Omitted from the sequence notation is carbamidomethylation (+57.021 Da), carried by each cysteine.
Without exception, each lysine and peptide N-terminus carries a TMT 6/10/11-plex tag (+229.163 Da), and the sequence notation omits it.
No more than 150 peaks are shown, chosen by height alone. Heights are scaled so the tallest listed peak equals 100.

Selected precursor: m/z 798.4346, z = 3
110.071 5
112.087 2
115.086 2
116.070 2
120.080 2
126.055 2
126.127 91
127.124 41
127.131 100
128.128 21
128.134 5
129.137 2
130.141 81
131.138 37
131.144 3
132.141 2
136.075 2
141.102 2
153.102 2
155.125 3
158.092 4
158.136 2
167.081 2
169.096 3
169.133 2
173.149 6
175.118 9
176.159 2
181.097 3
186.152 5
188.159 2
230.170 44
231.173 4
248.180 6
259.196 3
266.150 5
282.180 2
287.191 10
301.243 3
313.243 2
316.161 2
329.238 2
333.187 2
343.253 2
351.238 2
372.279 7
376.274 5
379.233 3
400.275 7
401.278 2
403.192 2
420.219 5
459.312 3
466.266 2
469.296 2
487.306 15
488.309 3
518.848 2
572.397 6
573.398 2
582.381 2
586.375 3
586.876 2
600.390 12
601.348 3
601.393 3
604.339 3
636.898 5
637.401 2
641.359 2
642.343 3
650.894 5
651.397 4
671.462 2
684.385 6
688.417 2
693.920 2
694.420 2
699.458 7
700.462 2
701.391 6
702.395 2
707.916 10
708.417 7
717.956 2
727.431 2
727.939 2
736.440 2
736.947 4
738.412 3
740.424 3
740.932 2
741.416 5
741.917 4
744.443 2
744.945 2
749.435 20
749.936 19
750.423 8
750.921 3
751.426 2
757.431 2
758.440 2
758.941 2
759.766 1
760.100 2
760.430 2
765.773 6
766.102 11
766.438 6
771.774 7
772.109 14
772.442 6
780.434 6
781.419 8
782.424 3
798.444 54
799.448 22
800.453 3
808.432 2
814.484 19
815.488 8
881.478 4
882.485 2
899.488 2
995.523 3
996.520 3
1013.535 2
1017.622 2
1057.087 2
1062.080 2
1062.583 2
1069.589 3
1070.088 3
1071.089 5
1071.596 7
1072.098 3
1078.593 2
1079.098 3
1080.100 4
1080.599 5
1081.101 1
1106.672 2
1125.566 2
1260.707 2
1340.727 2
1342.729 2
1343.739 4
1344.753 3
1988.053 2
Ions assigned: immonium R-NH3 112.09, tag reporter 126.13, tag reporter 127.12, tag reporter 127.13, tag reporter 128.13, tag reporter 128.13, tag reporter 129.14, tag reporter 130.14, tag reporter 131.14, tag reporter 131.14, tag reporter M+1 132.14, int(PA-CO) 141.10, y1-NH3 158.09, int(PA) 169.10, y1 175.12, tag ion 230.17, tag ion M+1 231.17, a1 259.20, int(PPA) 266.15, int(PAL) 282.18, b1 287.19, y3-NH3 316.16, y3 333.19, a2 372.28, int(PPAL) 379.23, b2 400.28, b2 M+1 401.28, y4-NH3 403.19, y4 420.22, a3 459.31, int(PPALS) 466.27, b3-H2O 469.30, b3 487.31, b3 M+1 488.31, a4 572.40, a4 M+1 573.40, b4-H2O 582.38, b7++ 586.38, b7++ M+1 586.88, b4 600.39, int(KEN) 601.35, b4 M+1 601.39, y6 604.34, b8++ 650.89, b8++ M+1 651.40, a5 671.46, b5 699.46, b5 M+1 700.46, y7 701.39, y7 M+1 702.40, b9++ 707.92, b9++ M+1 708.42, y12-H3PO4++ 741.42, y12-H3PO4++ M+1 741.92, b10-H3PO4++ 749.44, b10-H3PO4++ M+1 749.94, precursor-H3PO4+++ 765.77, precursor-H3PO4+++ M+1 766.10, precursor-H3PO4+++ M+2 766.44, y8-H2O 780.43, y8-NH3 781.42, y8-NH3 M+1 782.42, b6 814.48, b6 M+1 815.49, y9-H3PO4 881.48, y9-H3PO4 M+1 882.49, y10-H3PO4 995.52, y10-H3PO4 M+1 996.52
Call: GLSLVDKENT[Phospho]PPALSGTR
How sure: 99%
Other candidates: nothing close
Formula: C95[13C]8H176N25[15N]2O35P
Calculated mass: 2392.2769 Da
Mass error: +2.1 ppm
Share of listed intensity explained: 70%
Cleavages seen: 14 of 17
Protein match: Ribonucleoside-diphosphate reductase subunit M2 (RRM2, P31350)
Species: Homo sapiens
Observed mass: 2392.282 Da
Stretches of unproven order: T10-P11, A13-L14, G16-T17

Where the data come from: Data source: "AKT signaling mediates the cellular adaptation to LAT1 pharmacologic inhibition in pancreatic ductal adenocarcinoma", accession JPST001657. Sample species: Homo sapiens. The peptides come from proteins digested with trypsin. The instrument was Q Exactive.